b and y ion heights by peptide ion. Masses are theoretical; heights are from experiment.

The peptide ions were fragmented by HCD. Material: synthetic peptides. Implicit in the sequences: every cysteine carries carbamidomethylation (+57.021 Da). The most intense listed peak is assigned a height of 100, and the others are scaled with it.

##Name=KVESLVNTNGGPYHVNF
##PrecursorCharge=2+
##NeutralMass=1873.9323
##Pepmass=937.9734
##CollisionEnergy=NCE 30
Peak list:
pico m/z 228.171, int. 12 (b2); pico m/z 280.129, int. 8 (y2); pico m/z 357.213, int. 24 (b3); pico m/z 444.245, int. 8 (b4); pico m/z 516.257, int. 32 (y4)
pico m/z 557.329, int. 36 (b5); pico m/z 656.398, int. 36 (b6); pico m/z 748.878, int. 100 (b14²⁺); pico m/z 770.441, int. 16 (b7); pico m/z 776.373, int. 16 (y6)
pico m/z 798.412, int. 48 (b15²⁺); pico m/z 833.394, int. 8 (y7); pico m/z 855.434, int. 48 (b16²⁺); pico m/z 890.416, int. 16 (y8); pico m/z 985.531, int. 8 (b9)
pico m/z 1004.458, int. 20 (y9); pico m/z 1099.574, int. 16 (b11); pico m/z 1105.506, int. 24 (y10); pico m/z 1219.549, int. 40 (y11); pico m/z 1318.617, int. 20 (y12)
pico m/z 1359.690, int. 20 (b13)
//

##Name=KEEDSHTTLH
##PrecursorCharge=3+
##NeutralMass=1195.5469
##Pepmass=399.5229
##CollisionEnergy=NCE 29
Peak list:
pico m/z 156.077, int. 100 (y1); pico m/z 258.145, int. 1 (b2); pico m/z 269.161, int. 13 (y2); pico m/z 304.661, int. 13 (y5²⁺); pico m/z 348.177, int. 16 (y6²⁺)
pico m/z 363.656, int. 3 (b6²⁺); pico m/z 370.208, int. 9 (y3); pico m/z 387.187, int. 2 (b3); pico m/z 405.691, int. 6 (y7²⁺); pico m/z 414.180, int. 2 (b7²⁺)
pico m/z 464.704, int. 2 (b8²⁺); pico m/z 470.212, int. 5 (y8²⁺); pico m/z 471.256, int. 25 (y4); pico m/z 502.214, int. 9 (b4); pico m/z 534.733, int. 11 (y9²⁺)
pico m/z 589.246, int. 3 (b5); pico m/z 608.315, int. 4 (y5); pico m/z 695.347, int. 3 (y6); pico m/z 726.305, int. 2 (b6); pico m/z 810.374, int. 4 (y7)
//

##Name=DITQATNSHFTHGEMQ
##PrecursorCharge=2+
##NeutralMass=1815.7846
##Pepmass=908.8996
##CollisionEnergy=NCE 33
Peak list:
pico m/z 147.076, int. 100 (y1); pico m/z 229.118, int. 90 (b2); pico m/z 278.117, int. 42 (y2); pico m/z 330.166, int. 37 (b3); pico m/z 458.225, int. 17 (b4)
pico m/z 529.262, int. 22 (b5); pico m/z 601.240, int. 43 (y5); pico m/z 702.288, int. 27 (y6); pico m/z 770.345, int. 22 (b14²⁺); pico m/z 794.844, int. 14 (y14²⁺)
pico m/z 849.356, int. 32 (y7); pico m/z 851.386, int. 12 (y15²⁺); pico m/z 986.415, int. 19 (y8); pico m/z 1073.447, int. 19 (y9); pico m/z 1187.490, int. 13 (y10)
pico m/z 1288.537, int. 21 (y11); pico m/z 1359.575, int. 18 (y12)
//

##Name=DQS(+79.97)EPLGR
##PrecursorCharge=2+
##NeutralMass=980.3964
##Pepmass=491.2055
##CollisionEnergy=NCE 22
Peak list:
pico m/z 175.119, int. 6 (y1); pico m/z 221.642, int. 2 (y4²⁺); pico m/z 232.140, int. 25 (y2); pico m/z 244.093, int. 75 (b2); pico m/z 345.224, int. 4 (y3)
pico m/z 411.091, int. 11 (b3); pico m/z 442.277, int. 100 (y4); pico m/z 540.134, int. 9 (b4); pico m/z 571.320, int. 32 (y5); pico m/z 738.318, int. 77 (y6)
pico m/z 750.271, int. 3 (b6)
//